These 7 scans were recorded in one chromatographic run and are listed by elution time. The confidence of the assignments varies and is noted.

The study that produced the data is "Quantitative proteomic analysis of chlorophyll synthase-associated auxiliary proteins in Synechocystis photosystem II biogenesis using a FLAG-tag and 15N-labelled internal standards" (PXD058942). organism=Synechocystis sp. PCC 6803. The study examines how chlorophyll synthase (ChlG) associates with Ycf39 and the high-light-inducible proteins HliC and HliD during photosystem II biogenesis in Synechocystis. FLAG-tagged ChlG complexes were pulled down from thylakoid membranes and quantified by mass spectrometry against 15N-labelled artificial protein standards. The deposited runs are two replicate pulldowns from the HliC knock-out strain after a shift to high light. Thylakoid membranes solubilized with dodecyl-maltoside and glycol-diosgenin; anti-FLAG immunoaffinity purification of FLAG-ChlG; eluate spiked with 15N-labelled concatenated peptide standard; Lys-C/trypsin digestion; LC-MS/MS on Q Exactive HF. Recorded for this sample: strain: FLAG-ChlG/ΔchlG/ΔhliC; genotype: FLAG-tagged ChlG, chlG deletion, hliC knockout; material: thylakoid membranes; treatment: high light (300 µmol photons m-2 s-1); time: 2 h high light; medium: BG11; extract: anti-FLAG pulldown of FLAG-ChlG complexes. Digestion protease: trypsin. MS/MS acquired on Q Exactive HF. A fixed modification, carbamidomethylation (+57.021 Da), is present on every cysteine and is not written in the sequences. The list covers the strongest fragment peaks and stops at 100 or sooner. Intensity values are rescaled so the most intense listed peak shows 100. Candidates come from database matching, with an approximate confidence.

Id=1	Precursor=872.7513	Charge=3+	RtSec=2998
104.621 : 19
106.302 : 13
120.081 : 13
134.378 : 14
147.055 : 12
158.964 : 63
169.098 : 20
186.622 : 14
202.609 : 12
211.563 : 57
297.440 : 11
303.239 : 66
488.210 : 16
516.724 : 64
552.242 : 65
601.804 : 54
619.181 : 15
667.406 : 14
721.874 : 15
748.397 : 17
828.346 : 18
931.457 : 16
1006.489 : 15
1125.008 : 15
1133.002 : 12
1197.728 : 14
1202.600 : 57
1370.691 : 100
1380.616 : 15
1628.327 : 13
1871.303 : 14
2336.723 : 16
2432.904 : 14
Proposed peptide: QQDNIDNFGAAAPAPVEENATLSSR isolated at M+1
How sure: possible
Also possible: none
Interpreted peaks: 120.081 is F immonium; 601.804 is y11^2; 748.397 is y7; 828.346 is b7; 1006.489 is y9; 1202.600 is y11; 1370.691 is y13

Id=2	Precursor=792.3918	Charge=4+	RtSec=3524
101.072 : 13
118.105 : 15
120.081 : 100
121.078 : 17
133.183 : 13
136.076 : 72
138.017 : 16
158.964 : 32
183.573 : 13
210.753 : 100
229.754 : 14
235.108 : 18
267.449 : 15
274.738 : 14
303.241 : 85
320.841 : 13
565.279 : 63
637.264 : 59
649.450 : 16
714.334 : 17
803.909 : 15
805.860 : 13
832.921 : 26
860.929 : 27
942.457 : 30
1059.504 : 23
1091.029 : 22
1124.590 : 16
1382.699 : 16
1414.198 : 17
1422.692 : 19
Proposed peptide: FSVEQTGVTVSFYGGALDGQTFSNPSDVKK isolated at M+1
How sure: possible
Also possible: none
Interpreted peaks: 101.072 is Q immonium; 120.081 is F immonium; 136.076 is Y immonium; 235.108 is b2; 803.909 is y15^2; 860.929 is y17^2; 942.457 is y18^2; 1059.504 is y20^2; 1422.692 is y13

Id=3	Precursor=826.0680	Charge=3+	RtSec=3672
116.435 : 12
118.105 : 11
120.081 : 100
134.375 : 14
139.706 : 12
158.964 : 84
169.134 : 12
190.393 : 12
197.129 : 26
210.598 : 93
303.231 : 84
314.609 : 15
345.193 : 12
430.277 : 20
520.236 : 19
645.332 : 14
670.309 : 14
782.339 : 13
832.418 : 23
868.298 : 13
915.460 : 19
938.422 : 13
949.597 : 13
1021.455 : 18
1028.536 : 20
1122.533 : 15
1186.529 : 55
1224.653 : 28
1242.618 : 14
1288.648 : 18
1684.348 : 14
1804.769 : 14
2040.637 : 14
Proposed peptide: QYQTLLGMDHVELDFQPDAVR isolated at M+1
How sure: unlikely
Also possible: QYQ(+0.98)TLLGMDHVELDFQPDAVR [unlikely]
Interpreted peaks (best match): 120.081 is F immonium; 832.418 is y7; 1288.648 is y11

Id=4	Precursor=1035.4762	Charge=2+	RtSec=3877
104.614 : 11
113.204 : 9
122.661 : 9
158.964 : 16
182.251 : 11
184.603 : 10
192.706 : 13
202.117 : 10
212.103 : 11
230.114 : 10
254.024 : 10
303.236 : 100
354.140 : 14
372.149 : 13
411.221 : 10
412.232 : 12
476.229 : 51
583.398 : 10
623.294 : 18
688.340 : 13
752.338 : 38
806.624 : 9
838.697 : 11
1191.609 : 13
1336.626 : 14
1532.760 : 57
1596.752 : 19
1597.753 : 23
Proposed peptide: ENQTPVCEFLVEFPGM(+15.99)R isolated at M+1
How sure: probable
Also possible: none
Formula: C90H137N23O29S2 | Monoisotopic mass: 2067.9394 Da | Source protein: Thylakoid-associated single-stranded DNA-binding protein slr1034 (slr1034, P73145) | Species: Synechocystis sp.
Interpreted peaks: 354.140 is b3-H2O; 372.149 is b3; 412.232 is y4-CH4SO; 476.229 is y4; 623.294 is y5; 688.340 is y6-CH4SO; 752.338 is y6; 1336.626 is y11-CH4SO; 1532.760 is y13-CH4SO; 1596.752 is y13; 1597.753 is y13+i

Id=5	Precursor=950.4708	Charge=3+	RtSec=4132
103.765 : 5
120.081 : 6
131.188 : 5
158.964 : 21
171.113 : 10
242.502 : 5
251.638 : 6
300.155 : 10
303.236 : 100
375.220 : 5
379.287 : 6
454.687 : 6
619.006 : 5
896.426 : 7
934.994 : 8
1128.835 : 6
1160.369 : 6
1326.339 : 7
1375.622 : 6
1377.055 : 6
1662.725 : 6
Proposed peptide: GIEILADVQFVSAETNNAGPLESSEEK isolated at M+2
How sure: possible
Also possible: none
Interpreted peaks: 120.081 is F immonium; 171.113 is b2; 300.155 is b3; 1375.622 is y13; 1662.725 is y16

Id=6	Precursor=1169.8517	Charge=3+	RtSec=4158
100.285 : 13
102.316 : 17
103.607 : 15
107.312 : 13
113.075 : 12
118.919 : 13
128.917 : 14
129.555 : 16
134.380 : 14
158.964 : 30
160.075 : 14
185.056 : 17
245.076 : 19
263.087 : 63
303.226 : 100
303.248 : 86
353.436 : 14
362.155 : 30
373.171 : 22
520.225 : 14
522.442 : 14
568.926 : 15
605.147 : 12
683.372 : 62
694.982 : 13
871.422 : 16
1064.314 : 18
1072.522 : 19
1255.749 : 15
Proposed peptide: LAEAQGIPYEPPTSVDDTDDEEDESLAVSAVDE isolated at M+1
How sure: possible
Also possible: none
Interpreted peaks: 245.076 is y2-H2O; 263.087 is y2; 362.155 is y3; 373.171 is internal-SAVD; 520.225 is y5; 683.372 is b7; 1072.522 is b10

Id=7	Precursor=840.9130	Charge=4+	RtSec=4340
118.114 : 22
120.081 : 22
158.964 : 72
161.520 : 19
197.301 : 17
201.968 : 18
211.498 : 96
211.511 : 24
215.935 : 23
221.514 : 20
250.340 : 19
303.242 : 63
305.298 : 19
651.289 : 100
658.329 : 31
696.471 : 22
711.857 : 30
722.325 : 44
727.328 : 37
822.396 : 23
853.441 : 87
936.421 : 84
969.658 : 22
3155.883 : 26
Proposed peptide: LTDAPNLQPGDAVTADIFQAGDLVDVAGQSM(+15.99)GR isolated at M+2
How sure: possible
Also possible: none
Interpreted peaks: 120.081 is F immonium; 651.289 is y6; 658.329 is y7-CH4SO; 722.325 is y7; 853.441 is b8; 936.421 is y9